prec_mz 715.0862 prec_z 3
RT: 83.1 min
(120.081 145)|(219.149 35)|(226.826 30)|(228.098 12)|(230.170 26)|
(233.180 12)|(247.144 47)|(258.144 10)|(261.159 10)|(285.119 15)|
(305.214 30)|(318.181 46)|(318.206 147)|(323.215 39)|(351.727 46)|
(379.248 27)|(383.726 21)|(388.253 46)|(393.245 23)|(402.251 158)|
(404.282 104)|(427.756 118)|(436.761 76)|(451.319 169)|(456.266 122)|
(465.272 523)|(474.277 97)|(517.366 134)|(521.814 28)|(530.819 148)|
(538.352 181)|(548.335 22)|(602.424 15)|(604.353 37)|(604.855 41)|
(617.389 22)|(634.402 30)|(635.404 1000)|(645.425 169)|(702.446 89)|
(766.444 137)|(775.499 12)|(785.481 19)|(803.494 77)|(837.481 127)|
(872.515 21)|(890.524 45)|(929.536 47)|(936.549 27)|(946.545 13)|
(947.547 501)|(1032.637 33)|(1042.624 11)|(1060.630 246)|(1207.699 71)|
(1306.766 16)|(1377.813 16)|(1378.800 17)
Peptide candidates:
#1 [+304.2071]-VIQGTSGLFVAMPSK[+304.2071] (confidence 99%)
Modified residues: a TMTpro tag on the N-terminus and a TMTpro tag on K15
Chemical formula: C85[13C]14H165N19[15N]4O26S
Monoisotopic mass: 2142.2368 Da
Precursor mass error: -0.0 ppm
Intensity explained: 69%
Cleavages seen: 14 of 14
Organism: Bdellovibrio bacteriovorus
Neutral mass: 2142.237 Da
Order taken from the database: none
Ion assignments: [(120.081, "immonium F"), (219.149, "internal-FV-CO"), (247.144, "internal-FV"), (258.144, "internal-SGL"), (261.159, "internal-LF"), (305.214, "cleaved tag"), (318.181, "internal-GLF"), (318.206, "y3++"), (383.726, "y4++"), (404.282, "b1"), (451.319, "y1"), (517.366, "b2"), (538.352, "y2"), (617.389, "y3-H2O"), (635.404, "y3"), (645.425, "b3"), (702.446, "b4"), (766.444, "y4"), (775.499, "a5"), (785.481, "b5-H2O"), (803.494, "b5"), (837.481, "y5"), (872.515, "b6-H2O"), (890.524, "b6"), (929.536, "b7-H2O"), (936.549, "y6"), (947.547, "b7"), (1032.637, "a8"), (1042.624, "b8-H2O"), (1060.630, "b8"), (1207.699, "b9"), (1306.766, "b10"), (1377.813, "b11")]

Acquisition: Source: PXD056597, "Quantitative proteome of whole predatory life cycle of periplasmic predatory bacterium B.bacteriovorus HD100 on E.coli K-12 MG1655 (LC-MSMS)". Species sampled: Bdellovibrio bacteriovorus HD100. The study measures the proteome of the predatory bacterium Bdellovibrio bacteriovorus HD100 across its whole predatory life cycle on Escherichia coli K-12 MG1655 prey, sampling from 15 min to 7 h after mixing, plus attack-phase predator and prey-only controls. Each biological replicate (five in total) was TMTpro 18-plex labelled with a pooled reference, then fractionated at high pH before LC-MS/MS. The sample: strain: HD100 and K-12 MG1655; material: cell pellet; genotype: wild type; medium: Ca/HEPES buffer. The peptides result from digestion with trypsin. Instrument = Orbitrap Fusion Lumos.